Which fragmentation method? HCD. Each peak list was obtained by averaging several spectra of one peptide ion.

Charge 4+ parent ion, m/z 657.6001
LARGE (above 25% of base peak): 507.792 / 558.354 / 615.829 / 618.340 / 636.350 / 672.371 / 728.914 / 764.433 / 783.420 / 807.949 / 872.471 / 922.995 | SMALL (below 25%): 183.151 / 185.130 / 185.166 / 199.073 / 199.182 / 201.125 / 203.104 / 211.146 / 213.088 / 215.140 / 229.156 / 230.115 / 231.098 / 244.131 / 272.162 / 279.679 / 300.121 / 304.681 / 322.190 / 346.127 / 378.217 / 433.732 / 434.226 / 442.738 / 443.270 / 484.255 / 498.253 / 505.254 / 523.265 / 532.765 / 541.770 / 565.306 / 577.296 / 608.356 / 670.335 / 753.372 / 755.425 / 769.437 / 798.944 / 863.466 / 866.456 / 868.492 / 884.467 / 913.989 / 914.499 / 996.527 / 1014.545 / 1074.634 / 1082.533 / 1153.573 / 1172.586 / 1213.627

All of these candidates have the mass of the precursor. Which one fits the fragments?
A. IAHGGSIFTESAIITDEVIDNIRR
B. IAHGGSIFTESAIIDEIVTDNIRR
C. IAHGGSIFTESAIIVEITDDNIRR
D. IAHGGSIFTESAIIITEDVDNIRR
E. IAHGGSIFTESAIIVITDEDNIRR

Choose A, IAHGGSIFTESAIITDEVIDNIRR. Matched b and y ions stand at 20 for A, 18 for B, 18 for C, 18 for D and 18 for E.

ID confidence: secure
Peak annotations:
185.130,b2
201.125,SI internal
203.104,TE-CO internal
213.088,TE-H2O internal
215.140,IT internal
231.098,TE internal
272.162,SAI internal
279.679,y4++
322.190,b3
346.127,TDE internal
433.732,b9-H2O++
442.738,b9++
443.270,y7++
498.253,b10-H2O++
505.254,b6-H2O
507.792,y8++
523.265,b6
541.770,b11-H2O++
558.354,y4
565.306,y9++
608.356,a7
615.829,y10++
618.340,b7-H2O
636.350,b7
672.371,y11++
728.914,y12++
755.425,y13-H2O++
764.433,y13++
769.437,y6-NH3
783.420,b8
798.944,y14-H2O++
807.949,y14++
863.466,y15-H2O++
866.456,b9-H2O
872.471,y15++
884.467,b9
913.989,y16-H2O++
914.499,y16-H2O++ M+1
922.995,y16++
996.527,y17++
1082.533,b11-H2O
1213.627,y10-NH3